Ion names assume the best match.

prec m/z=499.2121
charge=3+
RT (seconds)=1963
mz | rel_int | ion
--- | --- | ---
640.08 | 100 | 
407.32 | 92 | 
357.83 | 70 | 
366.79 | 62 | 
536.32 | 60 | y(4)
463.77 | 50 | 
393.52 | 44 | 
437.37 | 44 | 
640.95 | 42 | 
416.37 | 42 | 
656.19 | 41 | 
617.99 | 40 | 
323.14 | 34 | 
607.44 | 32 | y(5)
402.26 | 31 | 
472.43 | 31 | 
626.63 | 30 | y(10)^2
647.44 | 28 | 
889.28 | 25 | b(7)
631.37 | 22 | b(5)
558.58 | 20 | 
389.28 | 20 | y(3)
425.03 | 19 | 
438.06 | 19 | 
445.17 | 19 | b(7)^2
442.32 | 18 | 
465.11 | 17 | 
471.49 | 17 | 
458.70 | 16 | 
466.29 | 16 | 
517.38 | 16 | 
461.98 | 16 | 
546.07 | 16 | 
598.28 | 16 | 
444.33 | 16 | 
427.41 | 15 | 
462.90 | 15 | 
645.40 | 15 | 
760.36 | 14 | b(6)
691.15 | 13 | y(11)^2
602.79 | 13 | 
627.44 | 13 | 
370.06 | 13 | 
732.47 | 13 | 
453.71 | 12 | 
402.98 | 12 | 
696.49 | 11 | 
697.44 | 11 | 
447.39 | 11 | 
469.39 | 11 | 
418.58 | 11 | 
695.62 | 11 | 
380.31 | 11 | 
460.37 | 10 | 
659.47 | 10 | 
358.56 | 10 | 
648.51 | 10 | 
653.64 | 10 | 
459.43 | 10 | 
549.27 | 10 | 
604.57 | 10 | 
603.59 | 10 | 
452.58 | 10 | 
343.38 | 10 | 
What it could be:
  DEQEEEEAFNQK - 0.90
Theoretical neutral mass: 1494.6110 Da
Precursor mass error: +2.3 ppm
Intensity explained: 16%
Bond coverage: 7 of 11
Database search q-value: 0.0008
Neutral mass: 1494.614 Da
Order taken from the database: Q3-E5, N10-K12

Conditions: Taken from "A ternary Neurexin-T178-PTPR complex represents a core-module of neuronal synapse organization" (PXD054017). Species listed for the study: Mus musculus and Rattus norvegicus. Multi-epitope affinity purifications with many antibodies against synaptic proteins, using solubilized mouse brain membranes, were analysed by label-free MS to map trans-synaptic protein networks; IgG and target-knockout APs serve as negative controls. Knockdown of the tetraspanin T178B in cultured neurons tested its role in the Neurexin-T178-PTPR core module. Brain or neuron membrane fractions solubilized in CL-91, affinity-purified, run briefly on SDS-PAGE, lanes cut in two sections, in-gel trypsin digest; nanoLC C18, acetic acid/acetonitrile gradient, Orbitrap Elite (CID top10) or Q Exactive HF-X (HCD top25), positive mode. Experimental condition: material: brain membrane fraction; treatment: affinity purification with anti-XKR6; method: Orbitrap Elite, CID top10. The sample was digested using trypsin. Fragmentation method: CID. Fragment masses are of low resolution, good to about 0.5 m/z.